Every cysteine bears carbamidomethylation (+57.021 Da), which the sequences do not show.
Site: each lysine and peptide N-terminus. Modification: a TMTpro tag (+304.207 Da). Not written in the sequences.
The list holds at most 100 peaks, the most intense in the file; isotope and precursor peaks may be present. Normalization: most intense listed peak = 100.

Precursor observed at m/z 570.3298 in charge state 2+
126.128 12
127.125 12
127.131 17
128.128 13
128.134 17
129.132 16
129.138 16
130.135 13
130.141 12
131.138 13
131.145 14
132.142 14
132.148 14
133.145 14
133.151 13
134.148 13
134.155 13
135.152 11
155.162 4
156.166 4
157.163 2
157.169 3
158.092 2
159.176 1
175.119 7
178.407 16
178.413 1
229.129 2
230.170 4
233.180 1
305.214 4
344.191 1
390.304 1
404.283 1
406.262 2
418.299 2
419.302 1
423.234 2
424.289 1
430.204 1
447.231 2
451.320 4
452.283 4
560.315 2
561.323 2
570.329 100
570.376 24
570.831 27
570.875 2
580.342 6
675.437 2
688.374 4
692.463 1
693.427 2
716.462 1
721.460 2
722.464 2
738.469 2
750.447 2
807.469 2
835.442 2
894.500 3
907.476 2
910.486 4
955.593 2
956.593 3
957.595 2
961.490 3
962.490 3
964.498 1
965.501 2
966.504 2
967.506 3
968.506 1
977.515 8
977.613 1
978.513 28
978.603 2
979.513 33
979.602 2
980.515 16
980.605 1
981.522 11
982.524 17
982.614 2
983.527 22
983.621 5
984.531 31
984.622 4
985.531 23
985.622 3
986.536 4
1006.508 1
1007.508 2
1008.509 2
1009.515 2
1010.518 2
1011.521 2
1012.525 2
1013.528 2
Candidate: FQLGGSAR, probability 99%
Elemental formula: C44[13C]7H83N13[15N]2O14
Calculated mass: 1138.6419 Da
Share of listed intensity explained: 55%
Bond coverage: 7 of 7
Source protein: UPF0696 protein C11orf68 (C11orf68, Q9H3H3)
Location: 271-278
Species: Homo sapiens
Explained peaks: 126.128 reporter ion, 127.125 reporter ion, 127.131 reporter ion, 128.128 reporter ion, 128.134 reporter ion, 129.132 reporter ion, 129.138 reporter ion, 130.135 reporter ion, 130.141 reporter ion, 131.138 reporter ion, 131.145 reporter ion, 132.142 reporter ion, 132.148 reporter ion, 133.145 reporter ion, 133.151 reporter ion, 134.148 reporter ion, 134.155 reporter ion, 135.152 reporter ion, 158.092 y1-NH3, 175.119 y1, 229.129 y2-NH3, 305.214 intact tag, 424.289 a1, 430.204 y5-NH3, 447.231 y5, 452.283 b1, 560.315 y6, 570.329 parent^2, 570.831 parent^2+i, 580.342 b2, 688.374 y7, 693.427 b3, 750.447 b4, 807.469 b5, 894.500 b6

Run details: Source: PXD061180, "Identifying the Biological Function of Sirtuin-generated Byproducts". Species: Homo sapiens. The sample: strain: HCT116; material: cell lysate; extract: soluble fraction after 48-58 °C heat gradient; multiplexed treatments: water control, O-acetyl-ADP-ribose, ADP-ribose, nicotinamide, NAD, AMP (1 mM each). Cleavage enzyme: trypsin. MS instrument: Orbitrap Fusion Lumos | fragmentation: HCD.